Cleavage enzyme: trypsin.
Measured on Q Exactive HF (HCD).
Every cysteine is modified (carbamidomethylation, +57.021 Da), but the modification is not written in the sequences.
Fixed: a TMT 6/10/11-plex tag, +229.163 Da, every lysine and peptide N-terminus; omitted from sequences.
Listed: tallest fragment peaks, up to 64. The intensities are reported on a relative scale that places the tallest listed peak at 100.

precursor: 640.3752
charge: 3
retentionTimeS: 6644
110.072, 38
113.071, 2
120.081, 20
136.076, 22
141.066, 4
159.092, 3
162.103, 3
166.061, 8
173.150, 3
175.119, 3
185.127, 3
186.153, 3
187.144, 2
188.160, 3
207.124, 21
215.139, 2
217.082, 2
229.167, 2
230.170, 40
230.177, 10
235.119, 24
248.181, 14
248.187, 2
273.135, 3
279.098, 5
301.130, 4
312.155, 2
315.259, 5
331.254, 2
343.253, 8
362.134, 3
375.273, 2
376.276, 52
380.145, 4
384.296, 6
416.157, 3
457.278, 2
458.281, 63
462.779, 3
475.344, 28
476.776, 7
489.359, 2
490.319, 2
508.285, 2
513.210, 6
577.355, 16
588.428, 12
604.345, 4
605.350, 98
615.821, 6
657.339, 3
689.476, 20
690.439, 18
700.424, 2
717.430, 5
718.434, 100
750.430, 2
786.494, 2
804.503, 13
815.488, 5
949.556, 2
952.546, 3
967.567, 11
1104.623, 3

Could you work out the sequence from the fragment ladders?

Since the precursor at m/z 640.3752 has charge 3+, its neutral mass is 1918.104 Da.

y series | from C-terminus | start H2O + H+ (19.018):
y1 376.276: +357.258 = K(+229.16)
y2 475.344: +99.068 = V
y3 588.428: +113.084 = L/I
y4 689.476: +101.048 = T
y5 804.503: +115.027 = D
y6 967.567: +163.064 = Y
y7 1104.623: +137.056 = H
End of the y ladder to MH+: 814.49 = an open gap

b series, read from the N-terminus, beginning at a proton (1.007):
b1 343.253: +342.246 = L/I with the terminal +229.16
b2 458.281: +115.028 = D
b3 605.350: +147.069 = F
b4 718.434: +113.084 = L/I
b5 815.488: +97.054 = P
b6 952.546: +137.058 = H

The matching sequence is IDFLPHYDTLVK, which has a calculated mass of 1918.097 Da. The ladders do not distinguish L from I.

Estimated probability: 99%
Peak assignments:
* 110.07 = immonium H
* 120.08 = immonium F
* 136.08 = immonium Y
* 187.14 = int TL-CO
* 207.12 = int PH-CO
* 215.14 = int TL
* 217.08 = int DT
* 230.17 = cleaved tag
* 235.12 = int PH
* 273.14 = int HY-CO
* 279.10 = int YD
* 301.13 = int HY
* 315.26 = a1
* 343.25 = b1
* 362.13 = int YDT-H2O
* 376.28 = y1
* 380.15 = int YDT
* 416.16 = int HYD
* 458.28 = b2
* 475.34 = y2
* 476.78 = b6 2+
* 513.21 = int PHYD
* 577.36 = a3
* 588.43 = y3
* 605.35 = b3
* 615.82 = b8 2+
* 657.34 = b9-H2O 2+
* 689.48 = y4
* 690.44 = a4
* 700.42 = b4-H2O
* 718.43 = b4
* 786.49 = y5-H2O
* 804.50 = y5
* 815.49 = b5
* 949.56 = y6-H2O
* 952.55 = b6
* 967.57 = y6
* 1104.62 = y7